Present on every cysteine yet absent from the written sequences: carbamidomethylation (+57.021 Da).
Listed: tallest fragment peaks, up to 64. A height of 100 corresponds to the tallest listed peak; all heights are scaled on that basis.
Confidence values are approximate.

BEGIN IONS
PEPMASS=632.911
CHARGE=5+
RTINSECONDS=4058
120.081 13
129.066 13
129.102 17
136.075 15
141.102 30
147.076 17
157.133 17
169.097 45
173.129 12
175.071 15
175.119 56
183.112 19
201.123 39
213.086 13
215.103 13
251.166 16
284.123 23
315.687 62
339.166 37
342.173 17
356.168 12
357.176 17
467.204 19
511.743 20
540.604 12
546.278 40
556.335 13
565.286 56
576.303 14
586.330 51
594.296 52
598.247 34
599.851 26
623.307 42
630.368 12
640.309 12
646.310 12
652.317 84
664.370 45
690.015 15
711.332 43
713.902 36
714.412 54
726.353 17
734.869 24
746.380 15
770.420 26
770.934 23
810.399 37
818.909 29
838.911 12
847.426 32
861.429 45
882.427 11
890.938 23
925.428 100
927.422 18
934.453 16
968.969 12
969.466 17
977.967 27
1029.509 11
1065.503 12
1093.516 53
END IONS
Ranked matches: {"RYM[Oxidation]MIVDPAISSSGPAGSYRPYDEGLRR": "80%", "RYMM[Oxidation]IVDPAISSSGPAGSYRPYDEGLRR": "20%"}
The doubt is over which residue is modified.
From protein: Lysosomal alpha-glucosidase (GAA, P10253)
Location: 437-464
Observed mass: 3159.519 Da
Marked peaks (first sequence):
int(AG): 129.066
Y immonium: 136.075
int(PA-CO): 141.102
int(SS-CO): 147.076
int(PA): 169.097
int(IS-CO): 173.129
int(SS): 175.071
y1: 175.119
int(IS-H2O): 183.112
int(IS): 201.123
int(DP): 213.086
int(VD): 215.103
y4++: 251.166
int(DPA): 284.123
y5++: 315.687
b5++: 356.168
b3: 467.204
b8++: 511.743
y14+++: 546.278
y15+++: 565.286
y16+++: 594.296
b4: 598.247
y17+++: 623.307
y5: 630.368
y18+++: 652.317
y19+++: 690.015
b5: 711.332
y12-NH3++: 726.353
y12++: 734.869
b6: 810.399
y14++: 818.909
y15-NH3++: 838.911
y15++: 847.426
b7-CH4SO: 861.429
y16-NH3++: 882.427
y16++: 890.938
b7: 925.428
y17++: 934.453
y18-H2O++: 968.969
y18-NH3++: 969.466
y18++: 977.967
b9: 1093.516

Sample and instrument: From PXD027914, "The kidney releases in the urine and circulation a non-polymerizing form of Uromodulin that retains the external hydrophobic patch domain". Sample: Homo sapiens. Conditions of this sample: material: urine; method: Orbitrap Exploris 480, FAIMS 3 compensation voltages, 180 min gradient. Digestion was done with trypsin. For these spectra the fragmentation method was HCD.